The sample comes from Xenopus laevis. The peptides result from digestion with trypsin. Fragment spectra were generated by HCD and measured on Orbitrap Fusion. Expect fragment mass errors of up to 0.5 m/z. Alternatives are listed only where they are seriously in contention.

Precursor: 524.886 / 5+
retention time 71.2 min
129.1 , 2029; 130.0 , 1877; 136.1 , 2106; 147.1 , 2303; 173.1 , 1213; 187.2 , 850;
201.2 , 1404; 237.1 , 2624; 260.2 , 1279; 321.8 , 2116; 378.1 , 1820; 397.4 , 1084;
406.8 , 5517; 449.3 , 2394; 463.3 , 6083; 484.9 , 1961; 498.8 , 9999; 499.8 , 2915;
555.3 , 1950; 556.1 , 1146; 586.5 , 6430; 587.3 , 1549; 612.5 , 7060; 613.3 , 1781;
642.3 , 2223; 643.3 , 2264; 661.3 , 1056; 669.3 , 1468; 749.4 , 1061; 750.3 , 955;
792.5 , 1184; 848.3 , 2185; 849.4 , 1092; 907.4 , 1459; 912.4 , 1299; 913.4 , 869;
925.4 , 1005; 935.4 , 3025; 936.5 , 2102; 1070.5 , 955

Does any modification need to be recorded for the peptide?
The answer is no.

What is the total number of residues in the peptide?
Peptide length = 23 residues.

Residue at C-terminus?
That is lysine (K).

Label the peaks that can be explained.
129.1 y1-18, 136.1 Y immonium, 147.1 y1, 260.2 y2, 321.8 b6^2+, 378.1 b7^2+, 406.8 b8^2+, 463.3 b9^2+, 498.8 b10^2+, 555.3 b11^2+, 586.5 y9^2+, 612.5 b12^2+, 642.3 b6, 669.3 b13^2+, 792.5 y6, 848.3 y14^2+ or b16-18^2+, 907.4 y7, 925.4 b9, 1070.5 y8

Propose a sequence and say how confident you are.
SGRFGHLGLAINLITYDDRFNLK
Certainty: 99%
Other contenders: nothing close

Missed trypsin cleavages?
2, namely after R3 and R19.

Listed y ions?
y1, y2, y6, y7, y8 and y9.

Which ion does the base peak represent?
The peak at m/z 498.8 is b10^2+: the first 10 residues (SGRFGHLGLA), charge 2+.